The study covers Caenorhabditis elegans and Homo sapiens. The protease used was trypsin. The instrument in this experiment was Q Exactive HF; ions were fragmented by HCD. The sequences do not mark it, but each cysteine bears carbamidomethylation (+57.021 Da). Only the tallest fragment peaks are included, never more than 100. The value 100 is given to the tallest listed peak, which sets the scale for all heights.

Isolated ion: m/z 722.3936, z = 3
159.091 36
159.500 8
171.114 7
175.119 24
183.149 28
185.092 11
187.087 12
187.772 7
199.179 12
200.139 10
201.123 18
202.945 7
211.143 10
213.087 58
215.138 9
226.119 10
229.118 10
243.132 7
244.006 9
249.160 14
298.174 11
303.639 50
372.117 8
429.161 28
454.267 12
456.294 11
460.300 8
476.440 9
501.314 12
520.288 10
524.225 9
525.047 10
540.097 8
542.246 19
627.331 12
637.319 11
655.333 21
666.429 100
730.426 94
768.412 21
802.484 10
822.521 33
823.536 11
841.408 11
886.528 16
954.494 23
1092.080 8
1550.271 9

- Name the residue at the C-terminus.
  R (arginine).

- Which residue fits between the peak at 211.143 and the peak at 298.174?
  The gap amounts to 87.031; the matching residue is serine (S) at residue mass 87.032.

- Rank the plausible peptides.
  LPSEDLLWPDIGVPIM(ox)VVR, probability 99%

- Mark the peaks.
  175.119: y1, 520.288: y4, 730.426: y6, 886.528: y8, 211.143: b2, 298.174: b3, 542.246: b5, 655.333: b6, 768.412: b7, 954.494: b8, 456.294: y4-CH4SO, 666.429: y6-CH4SO, 822.521: y8-CH4SO, 524.225: b5-H2O, 637.319: b6-H2O, 183.149: a2, 627.331: a6, 429.161: internal PSED, 159.091: immonium W

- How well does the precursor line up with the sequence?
  The deviation from the calculated m/z of 722.3940 is -0.6 ppm.

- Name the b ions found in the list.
  b2, b3, b5, b6, b7 and b8.